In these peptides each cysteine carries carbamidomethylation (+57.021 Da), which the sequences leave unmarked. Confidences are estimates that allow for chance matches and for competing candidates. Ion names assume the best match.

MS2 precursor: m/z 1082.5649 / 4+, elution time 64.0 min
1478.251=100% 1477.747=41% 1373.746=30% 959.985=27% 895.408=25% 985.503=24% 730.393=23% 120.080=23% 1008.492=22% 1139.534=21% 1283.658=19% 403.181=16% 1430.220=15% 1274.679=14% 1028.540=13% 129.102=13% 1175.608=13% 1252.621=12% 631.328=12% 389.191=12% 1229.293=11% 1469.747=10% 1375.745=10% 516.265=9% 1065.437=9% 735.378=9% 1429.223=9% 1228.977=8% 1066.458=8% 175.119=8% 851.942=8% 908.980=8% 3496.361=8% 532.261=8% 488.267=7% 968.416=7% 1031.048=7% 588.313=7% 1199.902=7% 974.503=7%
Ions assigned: 175.119 [y1 +R], 588.313 [y5], 735.378 [y6 +F], 895.408 [y7 +C], 1008.492 [y8 +I], 1139.534 [y9 +M], 1252.621 [y10 +L], 1283.658 [y22++], 1429.223 [y25++ +PGH], 1477.747 [y26++ +P], 985.503 [y26+++], 403.181 [b4], 516.265 [b5 +L], 1028.540 [b10], 1175.608 [b11 +F], 1274.679 [b12 +V], 1373.746 [b13 +V], 488.267 [a5], 389.191 [PPGH internal], 532.261 [PGMVF internal], 631.328 [PGMVFV internal], 120.080 [imm. F], 1478.251 [y26++ 13C]
Proposed sequence: ISSDLKPGMVFVVPPGHPFVTIASNKENLLMICFEVNAR (fairly high, 90%)
Modifications: only the fixed ones; Matched intensity: 71%; Backbone bonds with an ion: 15 of 38; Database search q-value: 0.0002; Precursor neutral mass: 4326.230 Da; Stretches of unproven order: I1-D4, K6-V10, P15-H17, P18-L29, E35-A38

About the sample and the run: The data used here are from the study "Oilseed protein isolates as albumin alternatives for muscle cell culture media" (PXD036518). Recorded for this sample: organism: Glycine max; material: soybean protein isolate; extract: alkaline extraction, acid precipitation, soluble at pH 7.2, ultrafiltration 3 kDa. The proteins had been digested by trypsin. Mass spectrometer Orbitrap Exploris 480, fragmentation HCD.